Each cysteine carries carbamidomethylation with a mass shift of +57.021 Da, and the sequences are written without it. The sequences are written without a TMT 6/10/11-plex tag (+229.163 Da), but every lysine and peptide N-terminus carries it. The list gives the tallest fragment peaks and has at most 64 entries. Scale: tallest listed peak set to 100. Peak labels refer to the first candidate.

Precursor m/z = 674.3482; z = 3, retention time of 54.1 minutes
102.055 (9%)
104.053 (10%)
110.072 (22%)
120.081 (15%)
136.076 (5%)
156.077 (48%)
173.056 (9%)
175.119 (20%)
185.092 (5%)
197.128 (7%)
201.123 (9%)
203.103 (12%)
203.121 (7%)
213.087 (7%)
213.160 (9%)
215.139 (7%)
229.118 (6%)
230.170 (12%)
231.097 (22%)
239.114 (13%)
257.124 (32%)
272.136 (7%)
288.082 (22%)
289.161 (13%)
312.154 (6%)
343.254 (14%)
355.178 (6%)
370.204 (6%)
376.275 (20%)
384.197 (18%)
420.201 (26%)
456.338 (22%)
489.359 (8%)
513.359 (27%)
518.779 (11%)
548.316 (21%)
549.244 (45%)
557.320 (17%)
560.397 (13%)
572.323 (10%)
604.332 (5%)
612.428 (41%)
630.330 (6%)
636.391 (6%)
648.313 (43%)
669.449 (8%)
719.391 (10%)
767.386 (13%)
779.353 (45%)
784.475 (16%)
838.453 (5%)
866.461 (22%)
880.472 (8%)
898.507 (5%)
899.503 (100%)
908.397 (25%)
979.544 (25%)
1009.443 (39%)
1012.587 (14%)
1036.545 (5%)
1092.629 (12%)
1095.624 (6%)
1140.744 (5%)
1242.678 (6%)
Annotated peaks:
175.119 y1 +R
289.161 y2 +N
420.201 y3 +M
549.244 y4 +E
648.313 y5 +V
779.353 y6 +M
908.397 y7 +E
1009.443 y8 +T
343.254 b1 +L
456.338 b2 +I
513.359 b3 +G
612.428 b4 +V
669.449 b5 +G
784.475 b6 +D
899.503 b7 +D
1012.587 b8 +I
1242.678 b10 +TE
272.136 y2-NH3
1095.624 b9-H2O
173.056 GD internal
197.128 IT-H2O internal
201.123 DI-CO internal
203.103 TE-CO internal
213.087 TE-H2O internal
215.139 IT internal
229.118 DI internal
231.097 TE internal
288.082 GDD internal
102.055 imm(E)
104.053 imm(M)
230.170 tag ion
Assignment: LIGVGDDITEMVEMNR [99%]
Mods: only the fixed ones
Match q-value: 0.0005
Protein match: histidine kinase (E8L03_10575, A0ABX6NHY2)
Position in protein: 500-515
Order not shown by the fragments: none
Probable second peptide in the scan: AAEEHIPAWLLALK (3+, m/z 674.07): y1 376.275, y2 489.359, y3 560.397, b4 630.330, b5 767.386, b6 880.472

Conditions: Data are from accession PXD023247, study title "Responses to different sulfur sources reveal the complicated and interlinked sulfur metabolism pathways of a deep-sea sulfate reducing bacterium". Sample from Oceanidesulfovibrio marinus. The sample: run type: fraction series; strain: CS1; material: cells. The proteins were cleaved with trypsin. Acquisition: HCD on Q Exactive Plus.